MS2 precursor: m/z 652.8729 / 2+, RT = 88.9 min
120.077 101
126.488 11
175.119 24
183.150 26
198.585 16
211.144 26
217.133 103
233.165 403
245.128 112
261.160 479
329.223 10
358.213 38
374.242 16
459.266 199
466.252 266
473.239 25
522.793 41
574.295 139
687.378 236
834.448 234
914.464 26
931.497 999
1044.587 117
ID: FLLPFLDGQVR
Probability correct: 99%
Other possibilities: none
Share of listed intensity explained: 96% | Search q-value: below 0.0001 | Source protein: Histidine kinase group protein (SMACR_06862, A0A8S8ZS17) | Measured neutral mass: 1303.731 Da
Annotated peaks: y8 = 931.497, b2 = 261.160, a2 = 233.165, y8^2 = 466.252, y6 = 687.378, y7 = 834.448, y4 = 459.266, y5 = 574.295, y9 = 1044.587, PF internal = 245.128, PF-CO internal = 217.133, y9^2 = 522.793, LPF internal = 358.213, LP internal = 211.144, LP-CO internal = 183.150, y8-NH3 = 914.464, PFLD internal = 473.239, y1 = 175.119, b3 = 374.242

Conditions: The biological source of the sample is Sordaria macrospora. The digesting enzyme was trypsin.